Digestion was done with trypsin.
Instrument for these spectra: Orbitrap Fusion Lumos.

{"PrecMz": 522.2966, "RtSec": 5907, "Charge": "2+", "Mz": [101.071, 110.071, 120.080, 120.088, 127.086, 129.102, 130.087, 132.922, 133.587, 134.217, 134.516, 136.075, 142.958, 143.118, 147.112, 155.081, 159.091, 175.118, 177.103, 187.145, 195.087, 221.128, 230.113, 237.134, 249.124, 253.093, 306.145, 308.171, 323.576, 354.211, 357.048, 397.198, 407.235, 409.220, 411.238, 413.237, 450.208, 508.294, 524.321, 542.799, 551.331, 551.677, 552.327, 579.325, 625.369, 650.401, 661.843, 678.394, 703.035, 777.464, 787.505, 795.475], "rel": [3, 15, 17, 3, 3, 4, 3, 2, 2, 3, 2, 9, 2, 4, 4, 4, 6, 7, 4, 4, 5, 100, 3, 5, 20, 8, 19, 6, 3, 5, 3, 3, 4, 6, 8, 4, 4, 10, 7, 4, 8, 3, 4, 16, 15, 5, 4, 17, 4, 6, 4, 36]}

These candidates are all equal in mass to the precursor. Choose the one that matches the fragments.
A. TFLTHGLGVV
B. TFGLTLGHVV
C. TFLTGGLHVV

B, that is, TFGLTLGHVV.

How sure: 99%
Ion assignments:
H immonium: 110.071
F immonium: 120.080
internal-GH: 195.087
a2: 221.128
internal-HV: 237.134
b2: 249.124
b3: 306.145
internal-LGH: 308.171
y3: 354.211
internal-TLGH: 409.220
y4: 411.238
y5: 524.321
y6: 625.369
y8-H2O: 777.464
y8: 795.475